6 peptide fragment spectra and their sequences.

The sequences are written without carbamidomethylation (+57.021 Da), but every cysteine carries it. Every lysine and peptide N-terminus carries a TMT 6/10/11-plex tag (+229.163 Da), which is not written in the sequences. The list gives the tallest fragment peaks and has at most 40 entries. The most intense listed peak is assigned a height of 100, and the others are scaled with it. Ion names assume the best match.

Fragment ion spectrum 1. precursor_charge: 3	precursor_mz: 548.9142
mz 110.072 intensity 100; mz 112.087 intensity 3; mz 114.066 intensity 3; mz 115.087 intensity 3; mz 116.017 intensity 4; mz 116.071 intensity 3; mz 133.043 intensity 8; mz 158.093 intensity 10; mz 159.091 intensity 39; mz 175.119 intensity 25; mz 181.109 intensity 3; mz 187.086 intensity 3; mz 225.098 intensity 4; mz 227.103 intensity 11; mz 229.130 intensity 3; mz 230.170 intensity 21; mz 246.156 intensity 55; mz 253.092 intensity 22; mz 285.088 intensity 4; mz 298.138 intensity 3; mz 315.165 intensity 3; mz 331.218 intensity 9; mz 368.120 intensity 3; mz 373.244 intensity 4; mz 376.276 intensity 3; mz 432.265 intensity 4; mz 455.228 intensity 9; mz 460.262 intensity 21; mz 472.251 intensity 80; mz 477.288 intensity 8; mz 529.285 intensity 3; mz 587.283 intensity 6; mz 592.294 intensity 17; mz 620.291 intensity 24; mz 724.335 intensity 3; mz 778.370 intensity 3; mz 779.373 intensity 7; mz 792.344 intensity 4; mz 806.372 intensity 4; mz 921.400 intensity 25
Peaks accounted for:
175.12  y1 +R
246.16  y2 +A
472.25  y4 +PE
587.28  y5 +D
724.34  y6 +H
331.22  b1 +T
460.26  b2 +E
620.29  b3 +C
806.37  b4 +W
921.40  b5 +D
158.09  y1-NH3
229.13  y2-NH3
455.23  y4-NH3
432.27  a2
592.29  a3
225.10  internal DH-CO
227.10  internal PE
253.09  internal DH
298.14  internal PEA
368.12  internal DHD
110.07  H immonium
112.09  R-NH3 immonium
133.04  C(cam) immonium
159.09  W immonium
230.17  cleaved tag
Top candidate: TECWDHDPEAR
Reliability: secure, 99%
Modifications: only the fixed ones
Calculated monoisotopic mass: 1643.7201 Da
Explained intensity: 90%
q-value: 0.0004
Measured neutral mass: 1643.721 Da
Specificity: one end was not made by the enzyme

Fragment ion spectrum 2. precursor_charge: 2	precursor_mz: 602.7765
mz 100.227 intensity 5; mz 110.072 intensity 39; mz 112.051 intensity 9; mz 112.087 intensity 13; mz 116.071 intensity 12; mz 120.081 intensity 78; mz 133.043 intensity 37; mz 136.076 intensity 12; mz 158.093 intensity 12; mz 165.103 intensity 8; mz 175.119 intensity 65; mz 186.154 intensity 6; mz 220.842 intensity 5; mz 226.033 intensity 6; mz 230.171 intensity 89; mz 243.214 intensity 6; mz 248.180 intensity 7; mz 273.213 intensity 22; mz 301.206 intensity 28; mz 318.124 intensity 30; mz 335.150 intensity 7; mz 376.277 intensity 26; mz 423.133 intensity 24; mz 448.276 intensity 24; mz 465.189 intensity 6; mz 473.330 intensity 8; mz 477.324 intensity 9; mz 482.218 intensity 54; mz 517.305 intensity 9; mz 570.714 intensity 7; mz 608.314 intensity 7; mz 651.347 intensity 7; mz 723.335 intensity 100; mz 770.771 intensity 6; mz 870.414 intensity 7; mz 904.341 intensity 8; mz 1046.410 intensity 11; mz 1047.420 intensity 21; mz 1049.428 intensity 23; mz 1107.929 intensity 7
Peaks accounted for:
175.12  y1 +R
335.15  y2 +C
482.22  y3 +F
904.34  y6 +FCD
301.21  b1 +A
448.28  b2 +F
608.31  b3 +C
723.34  b4 +D
158.09  y1-NH3
318.12  y2-NH3
465.19  y3-NH3
273.21  a1
423.13  internal FCD
112.09  R-NH3 immonium
120.08  F immonium
133.04  C(cam) immonium
230.17  cleaved tag
Top candidate: AFCDFCR
Reliability: secure, 99%
Modifications: only the fixed ones
Calculated monoisotopic mass: 1203.5368 Da
Explained intensity: 71%
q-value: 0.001
Measured neutral mass: 1203.538 Da
Specificity: one end was not made by the enzyme

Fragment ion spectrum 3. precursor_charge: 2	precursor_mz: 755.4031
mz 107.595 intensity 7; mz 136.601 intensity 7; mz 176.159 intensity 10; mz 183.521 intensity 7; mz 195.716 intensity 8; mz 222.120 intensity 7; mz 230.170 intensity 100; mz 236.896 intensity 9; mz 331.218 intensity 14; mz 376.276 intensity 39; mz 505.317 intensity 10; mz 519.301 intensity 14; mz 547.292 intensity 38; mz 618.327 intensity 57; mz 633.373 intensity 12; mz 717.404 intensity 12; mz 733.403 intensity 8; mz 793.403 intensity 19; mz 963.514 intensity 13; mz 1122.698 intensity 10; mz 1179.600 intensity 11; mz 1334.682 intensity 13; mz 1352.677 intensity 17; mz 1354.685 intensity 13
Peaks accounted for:
376.28  y1 +K
505.32  y2 +E
633.37  y3 +Q
793.40  y4 +C
963.51  y6 +AV
1179.60  y8 +SE
331.22  b1 +T
547.29  b3 +SE
618.33  b4 +A
717.40  b5 +V
519.30  a3
230.17  cleaved tag
Top candidate: TSEAVCQEK
Reliability: secure, 99%
Modifications: only the fixed ones
Calculated monoisotopic mass: 1508.7910 Da
Explained intensity: 74%
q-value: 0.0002
Measured neutral mass: 1508.792 Da
Specificity: one end was not made by the enzyme

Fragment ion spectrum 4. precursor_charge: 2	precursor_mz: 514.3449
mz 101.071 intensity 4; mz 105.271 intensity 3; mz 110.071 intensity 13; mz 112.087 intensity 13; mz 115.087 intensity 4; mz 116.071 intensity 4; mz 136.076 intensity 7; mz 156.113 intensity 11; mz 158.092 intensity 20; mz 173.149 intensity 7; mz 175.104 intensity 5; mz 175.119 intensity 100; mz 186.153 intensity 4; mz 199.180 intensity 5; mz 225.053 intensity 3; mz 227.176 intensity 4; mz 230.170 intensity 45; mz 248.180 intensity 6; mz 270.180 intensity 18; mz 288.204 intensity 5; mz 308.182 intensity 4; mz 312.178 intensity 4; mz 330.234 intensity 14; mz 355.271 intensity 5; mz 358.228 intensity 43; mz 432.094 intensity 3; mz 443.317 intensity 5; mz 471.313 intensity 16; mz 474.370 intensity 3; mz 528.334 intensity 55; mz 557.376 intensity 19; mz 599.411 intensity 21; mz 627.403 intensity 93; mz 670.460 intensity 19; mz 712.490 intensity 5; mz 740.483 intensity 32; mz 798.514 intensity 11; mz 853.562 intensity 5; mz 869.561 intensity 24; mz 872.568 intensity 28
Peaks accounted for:
175.12  y1 +R
288.20  y2 +L
557.38  y5 +GVI
670.46  y6 +I
358.23  b1 +Q
471.31  b2 +I
528.33  b3 +G
627.40  b4 +V
740.48  b5 +I
158.09  y1-NH3
330.23  a1
443.32  a2
599.41  a4
712.49  a5
199.18  internal IL-CO
227.18  internal IL
270.18  internal IGV
101.07  Q immonium
112.09  R-NH3 immonium
230.17  cleaved tag
Top candidate: QIGVILR
Reliability: secure, 99%
Modifications: only the fixed ones
Calculated monoisotopic mass: 1026.6753 Da
Explained intensity: 78%
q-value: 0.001
Measured neutral mass: 1026.675 Da
Specificity: one end was not made by the enzyme

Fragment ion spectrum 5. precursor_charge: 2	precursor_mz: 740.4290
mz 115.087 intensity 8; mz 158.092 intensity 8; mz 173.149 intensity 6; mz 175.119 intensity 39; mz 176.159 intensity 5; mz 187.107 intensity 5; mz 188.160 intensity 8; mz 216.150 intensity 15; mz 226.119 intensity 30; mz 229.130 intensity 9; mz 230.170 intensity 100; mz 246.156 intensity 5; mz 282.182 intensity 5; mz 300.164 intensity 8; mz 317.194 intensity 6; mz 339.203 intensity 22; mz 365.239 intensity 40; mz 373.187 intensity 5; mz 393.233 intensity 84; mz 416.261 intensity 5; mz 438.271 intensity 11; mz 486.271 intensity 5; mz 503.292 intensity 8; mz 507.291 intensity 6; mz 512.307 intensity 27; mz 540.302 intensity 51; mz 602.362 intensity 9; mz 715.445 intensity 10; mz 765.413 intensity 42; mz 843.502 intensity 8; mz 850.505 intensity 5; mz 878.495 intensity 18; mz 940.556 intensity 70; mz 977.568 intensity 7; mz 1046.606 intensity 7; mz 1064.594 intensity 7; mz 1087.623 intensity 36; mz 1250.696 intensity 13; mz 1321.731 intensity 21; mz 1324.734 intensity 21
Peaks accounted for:
175.12  y1 +R
246.16  y2 +A
317.19  y3 +A
416.26  y4 +V
503.29  y5 +S
602.36  y6 +V
715.45  y7 +I
843.50  y8 +Q
940.56  y9 +P
1087.62  y10 +F
393.23  b1 +Y
540.30  b2 +F
765.41  b4 +PQ
878.50  b5 +I
977.57  b6 +V
1064.59  b7 +S
158.09  y1-NH3
229.13  y2-NH3
300.16  y3-NH3
486.27  y5-NH3
365.24  a1
512.31  a2
850.51  a5
187.11  internal VS
226.12  internal PQ
339.20  internal PQI
373.19  internal FPQ
438.27  internal PQIV
230.17  cleaved tag
Top candidate: YFPQIVSVAAR
Reliability: secure, 99%
Modifications: only the fixed ones
Calculated monoisotopic mass: 1478.8448 Da
Explained intensity: 86%
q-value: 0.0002
Measured neutral mass: 1478.843 Da
Specificity: one end was not made by the enzyme

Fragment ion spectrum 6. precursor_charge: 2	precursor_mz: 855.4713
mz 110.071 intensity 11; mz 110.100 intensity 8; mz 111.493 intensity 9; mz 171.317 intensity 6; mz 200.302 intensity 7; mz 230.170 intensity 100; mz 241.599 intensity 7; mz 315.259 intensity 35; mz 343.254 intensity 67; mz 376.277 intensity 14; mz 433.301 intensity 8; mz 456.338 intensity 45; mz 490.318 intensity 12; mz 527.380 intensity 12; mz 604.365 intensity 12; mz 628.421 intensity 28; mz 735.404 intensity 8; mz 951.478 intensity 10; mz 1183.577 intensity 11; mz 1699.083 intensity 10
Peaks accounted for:
376.28  y1 +K
433.30  y2 +G
490.32  y3 +G
604.37  y4 +N
735.40  y5 +M
951.48  y7 +ES
1183.58  y9 +TM
343.25  b1 +L
456.34  b2 +L
527.38  b3 +A
628.42  b4 +T
315.26  a1
230.17  cleaved tag
Top candidate: LLATMESMNGGK
Reliability: secure, 99%
Modifications: only the fixed ones
Calculated monoisotopic mass: 1708.9258 Da
Explained intensity: 86%
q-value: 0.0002
Measured neutral mass: 1708.928 Da
Specificity: one end was not made by the enzyme

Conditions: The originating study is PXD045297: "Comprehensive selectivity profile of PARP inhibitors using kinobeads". Sample species: Homo sapiens. The enzyme used for digestion was trypsin.